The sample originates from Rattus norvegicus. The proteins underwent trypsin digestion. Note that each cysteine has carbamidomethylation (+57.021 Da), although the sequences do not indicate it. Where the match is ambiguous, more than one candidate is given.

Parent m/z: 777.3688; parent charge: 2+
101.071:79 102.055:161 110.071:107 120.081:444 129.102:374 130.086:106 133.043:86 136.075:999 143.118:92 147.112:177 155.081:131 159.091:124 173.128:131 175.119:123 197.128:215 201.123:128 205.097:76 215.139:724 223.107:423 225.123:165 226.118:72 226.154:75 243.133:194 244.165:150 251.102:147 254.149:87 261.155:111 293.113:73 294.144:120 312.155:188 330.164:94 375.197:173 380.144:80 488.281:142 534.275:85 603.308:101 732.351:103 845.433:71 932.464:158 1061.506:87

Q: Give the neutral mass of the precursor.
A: The neutral mass is 1552.723 Da, from (m/z − 1.00728) × 2.

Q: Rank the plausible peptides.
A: ELSYESLEDLNNK
P(correct): 99%
Lower-ranked matches: none found

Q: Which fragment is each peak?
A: 102.055 a1, 129.102 y1-18, 130.086 y1-17, 136.075 immonium Y, 147.112 y1, 173.128 internal LS-28, 201.123 internal LS, 215.139 a2, 223.107 internal SY-28, 225.123 b2-18, 243.133 b2, 251.102 internal SY, 261.155 y2, 293.113 internal YE, 312.155 b3-18, 330.164 b3, 375.197 y3, 380.144 internal SYE, 488.281 y4, 603.308 y5, 732.351 y6, 845.433 y7, 932.464 y8, 1061.506 y9